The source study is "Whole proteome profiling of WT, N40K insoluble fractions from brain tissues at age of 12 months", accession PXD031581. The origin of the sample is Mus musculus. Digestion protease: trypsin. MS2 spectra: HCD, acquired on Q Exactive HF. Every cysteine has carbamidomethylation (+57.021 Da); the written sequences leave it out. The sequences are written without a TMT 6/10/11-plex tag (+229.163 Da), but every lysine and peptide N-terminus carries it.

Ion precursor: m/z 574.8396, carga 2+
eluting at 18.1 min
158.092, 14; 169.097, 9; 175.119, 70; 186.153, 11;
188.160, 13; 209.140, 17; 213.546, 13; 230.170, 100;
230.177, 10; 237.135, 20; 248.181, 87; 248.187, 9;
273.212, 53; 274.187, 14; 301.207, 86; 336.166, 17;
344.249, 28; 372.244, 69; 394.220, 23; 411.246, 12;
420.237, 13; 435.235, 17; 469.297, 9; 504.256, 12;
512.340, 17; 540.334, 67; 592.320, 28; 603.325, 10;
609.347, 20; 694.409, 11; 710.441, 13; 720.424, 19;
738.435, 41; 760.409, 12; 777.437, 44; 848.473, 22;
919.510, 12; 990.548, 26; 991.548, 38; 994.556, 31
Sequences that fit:
1. AAPAPTHVR, 99%
Modified residues: only the fixed ones; Molecular formula: C48[13C]4H86N15[15N]O13; Calculated mass: 1147.6665 Da; Matched intensity: 76%; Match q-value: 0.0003; Protein match: Neurosecretory protein VGF (Vgf, Q0VGU4); Measured neutral mass: 1147.665 Da
Fragment annotation:
158.092, 14 y1-NH3; 169.097, 9 internal AP; 175.119, 70 y1; 186.153, 11 ?;
188.160, 13 ?; 209.140, 17 internal HV-CO; 213.546, 13 ?; 230.170, 100 whole tag;
230.177, 10 ?; 237.135, 20 internal HV; 248.181, 87 ?; 248.187, 9 ?;
273.212, 53 a1; 274.187, 14 y2; 301.207, 86 b1; 336.166, 17 internal PTH;
344.249, 28 a2; 372.244, 69 b2; 394.220, 23 y3-NH3; 411.246, 12 y3;
420.237, 13 ?; 435.235, 17 internal PTHV; 469.297, 9 b3; 504.256, 12 internal PAPTH;
512.340, 17 a4; 540.334, 67 b4; 592.320, 28 y5-NH3; 603.325, 10 internal PAPTHV;
609.347, 20 y5; 694.409, 11 ?; 710.441, 13 a6; 720.424, 19 b6-H2O;
738.435, 41 b6; 760.409, 12 y7-NH3; 777.437, 44 y7; 848.473, 22 y8;
919.510, 12 ?; 990.548, 26 ?; 991.548, 38 ?; 994.556, 31 ?